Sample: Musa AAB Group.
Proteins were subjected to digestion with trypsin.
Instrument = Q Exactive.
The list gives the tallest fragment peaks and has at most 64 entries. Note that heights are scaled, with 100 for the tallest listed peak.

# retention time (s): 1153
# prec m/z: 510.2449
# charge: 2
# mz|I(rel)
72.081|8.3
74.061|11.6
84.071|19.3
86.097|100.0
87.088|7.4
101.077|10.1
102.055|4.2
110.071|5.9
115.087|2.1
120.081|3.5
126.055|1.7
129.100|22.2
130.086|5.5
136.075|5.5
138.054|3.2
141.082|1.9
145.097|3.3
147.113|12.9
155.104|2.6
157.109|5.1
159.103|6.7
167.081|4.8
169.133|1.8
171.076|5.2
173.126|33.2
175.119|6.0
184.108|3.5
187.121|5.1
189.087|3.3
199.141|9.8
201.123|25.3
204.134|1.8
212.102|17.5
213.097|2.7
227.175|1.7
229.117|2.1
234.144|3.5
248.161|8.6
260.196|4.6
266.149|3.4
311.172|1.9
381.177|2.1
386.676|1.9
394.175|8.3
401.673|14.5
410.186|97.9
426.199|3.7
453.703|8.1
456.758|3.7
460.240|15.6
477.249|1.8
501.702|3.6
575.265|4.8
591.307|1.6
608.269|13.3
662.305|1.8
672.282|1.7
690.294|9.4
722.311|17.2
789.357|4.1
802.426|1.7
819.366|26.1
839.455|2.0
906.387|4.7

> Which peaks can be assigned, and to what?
{"y1 +K": 147.113, "y2 +S": 234.144, "y3 +C[+57.0215]": 394.175, "y5 +VD": 608.269, "y6 +N": 722.311, "y7 +P": 819.366, "y7++": 410.186, "y8++ +S": 453.703, "b2 +IS": 201.123, "y1-NH3": 130.086, "y7-NH3++": 401.673, "a2": 173.126, "internal PN-CO": 184.108, "internal PN": 212.102, "internal PNV": 311.172, "internal PNVD": 426.199, "imm V": 72.081, "imm L/I": 86.097}

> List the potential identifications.
ISPNVDC[+57.0215]SK (0.99)

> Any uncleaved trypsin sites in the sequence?
No missed cleavages.

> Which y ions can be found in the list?
y1, y2, y3, y5, y6, y7 and y8.

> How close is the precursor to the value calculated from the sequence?
The calculated value is m/z 510.2449, and the resulting error is -0.1 ppm.